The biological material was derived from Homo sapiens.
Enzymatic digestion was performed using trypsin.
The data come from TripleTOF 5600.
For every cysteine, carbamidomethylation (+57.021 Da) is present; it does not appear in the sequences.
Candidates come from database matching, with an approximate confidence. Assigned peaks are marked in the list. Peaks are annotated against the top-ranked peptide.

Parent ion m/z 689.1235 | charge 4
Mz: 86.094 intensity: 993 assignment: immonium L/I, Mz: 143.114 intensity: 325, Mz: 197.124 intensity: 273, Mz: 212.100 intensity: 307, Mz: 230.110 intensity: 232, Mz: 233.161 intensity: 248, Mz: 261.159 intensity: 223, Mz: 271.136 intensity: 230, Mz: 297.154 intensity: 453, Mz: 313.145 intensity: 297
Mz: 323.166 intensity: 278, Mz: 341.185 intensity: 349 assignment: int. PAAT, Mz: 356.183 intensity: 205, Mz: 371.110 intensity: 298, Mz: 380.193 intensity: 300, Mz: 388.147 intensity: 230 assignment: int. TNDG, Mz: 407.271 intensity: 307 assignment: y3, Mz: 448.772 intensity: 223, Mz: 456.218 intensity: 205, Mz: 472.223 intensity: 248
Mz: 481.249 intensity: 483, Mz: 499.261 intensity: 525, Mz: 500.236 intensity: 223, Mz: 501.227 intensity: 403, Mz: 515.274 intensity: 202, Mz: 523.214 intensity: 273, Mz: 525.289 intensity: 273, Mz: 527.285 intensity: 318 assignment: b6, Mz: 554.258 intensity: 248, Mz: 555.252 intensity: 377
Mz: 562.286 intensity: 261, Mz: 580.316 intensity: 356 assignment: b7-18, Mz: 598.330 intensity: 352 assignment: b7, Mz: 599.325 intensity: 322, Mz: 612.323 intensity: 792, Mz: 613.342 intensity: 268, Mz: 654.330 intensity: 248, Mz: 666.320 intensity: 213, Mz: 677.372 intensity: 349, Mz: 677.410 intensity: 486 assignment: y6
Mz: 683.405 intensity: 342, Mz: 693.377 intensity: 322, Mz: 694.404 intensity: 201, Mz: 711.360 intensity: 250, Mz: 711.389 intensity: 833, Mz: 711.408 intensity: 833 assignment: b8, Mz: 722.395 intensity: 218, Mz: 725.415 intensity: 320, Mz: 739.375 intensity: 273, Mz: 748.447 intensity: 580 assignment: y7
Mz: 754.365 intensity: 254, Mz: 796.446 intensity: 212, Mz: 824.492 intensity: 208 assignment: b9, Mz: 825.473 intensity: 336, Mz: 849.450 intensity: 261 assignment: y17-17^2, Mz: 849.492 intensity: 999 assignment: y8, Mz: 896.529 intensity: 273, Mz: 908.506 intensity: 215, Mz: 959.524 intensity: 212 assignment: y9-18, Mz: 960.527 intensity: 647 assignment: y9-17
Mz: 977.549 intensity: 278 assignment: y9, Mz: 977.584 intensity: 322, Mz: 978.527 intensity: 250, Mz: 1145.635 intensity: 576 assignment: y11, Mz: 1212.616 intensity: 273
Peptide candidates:
1. VPAATSAIITNDGIGINPAQTAGNVFLK, very likely, 90%
Modifications: none | Molecular formula: C122H201N33O39 | Precursor mass error: -4.0 ppm | Share of listed intensity explained: 35% | Backbone bonds with an ion: 10 of 27 | Protein match: Ubiquitin-fold modifier 1 (UFM1, P61960) | Position in protein: 42-69 | Taxon: Homo sapiens | Neutral mass: 2752.465 Da